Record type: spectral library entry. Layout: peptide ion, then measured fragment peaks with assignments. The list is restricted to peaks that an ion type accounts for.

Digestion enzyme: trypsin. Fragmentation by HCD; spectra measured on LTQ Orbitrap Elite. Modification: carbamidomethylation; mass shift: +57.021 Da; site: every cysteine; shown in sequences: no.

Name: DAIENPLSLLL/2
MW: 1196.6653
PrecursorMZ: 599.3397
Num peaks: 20
132.102 100 y1
159.077 61 a2
187.071 82 b2
245.187 71 y2
272.162 28 a3
280.167 48 int PLS-H2O
298.178 37 int PLS
300.157 41 b3
325.189 34 int NPL
341.146 16 int ENP
357.180 27 int IEN
411.262 27 int PLSL
429.200 34 b4
454.231 28 int IENP
526.210 27 b5-NH3
543.242 59 b5
640.301 41 b6
822.403 34 b8-H2O
840.415 28 b8
953.498 33 b9
Reliability: 0.99

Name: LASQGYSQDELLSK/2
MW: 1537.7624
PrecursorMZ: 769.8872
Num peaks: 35
101.071 14 imm Q
129.102 28 y1-H2O
130.087 9 y1-NH3
136.076 20 imm Y
147.113 23 y1
157.134 41 a2
159.076 6 int AS
185.129 54 b2
186.088 8 int QG
188.103 5 int SQ-CO
198.087 7 int SQ-H2O
216.098 46 int SQ
216.134 5 y2-H2O
234.145 39 y2
254.151 6 b3-H2O
272.160 10 b3
273.119 18 int SQG
331.126 6 int SQD
344.155 7 int ASQG
347.230 21 y3
349.149 5 int QGY
358.160 8 int DEL
436.181 5 int SQGY
460.312 17 y4
471.242 6 int DELL
589.356 14 y5
625.306 7 y11-H2O++
704.385 20 y6
815.416 7 y7-NH3
832.445 18 y7
919.474 63 y8
1082.537 33 y9
1139.558 100 y10
1267.611 6 y11
1354.650 18 y12
Reliability: 0.99